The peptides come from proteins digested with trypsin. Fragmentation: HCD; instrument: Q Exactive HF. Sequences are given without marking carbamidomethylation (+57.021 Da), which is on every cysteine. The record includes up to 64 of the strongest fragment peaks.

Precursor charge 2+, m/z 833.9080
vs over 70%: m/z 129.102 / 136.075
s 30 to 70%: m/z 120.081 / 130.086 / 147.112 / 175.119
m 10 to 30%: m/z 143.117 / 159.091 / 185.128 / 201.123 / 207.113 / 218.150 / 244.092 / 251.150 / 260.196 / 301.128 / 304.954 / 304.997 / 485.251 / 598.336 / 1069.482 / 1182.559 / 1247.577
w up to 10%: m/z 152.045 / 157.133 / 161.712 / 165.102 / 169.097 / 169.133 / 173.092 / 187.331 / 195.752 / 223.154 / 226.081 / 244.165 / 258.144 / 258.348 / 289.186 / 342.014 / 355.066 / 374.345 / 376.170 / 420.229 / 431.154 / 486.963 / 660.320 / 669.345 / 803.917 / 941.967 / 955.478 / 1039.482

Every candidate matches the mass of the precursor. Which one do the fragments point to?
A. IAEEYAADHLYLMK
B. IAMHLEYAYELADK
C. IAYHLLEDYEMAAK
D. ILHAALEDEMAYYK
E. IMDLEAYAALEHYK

Option C, IAYHLLEDYEMAAK. Matched ions (b and y): 2 for A, 2 for B, 12 for C, 1 for D and 1 for E.

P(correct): 0.99
Peak annotations:
y1-18: 129.102
y1-17: 130.086
imm. Y: 136.075
y1: 147.112
a2: 157.133
b2: 185.128
y2-17: 201.123
y2: 218.150
int. HL-28: 223.154
int. HL: 251.150
y3: 289.186
int. YH: 301.128
y4: 420.229
b4: 485.251
b5: 598.336
y11^2+: 660.320
b8: 955.478
y9: 1069.482
y10: 1182.559
b10: 1247.577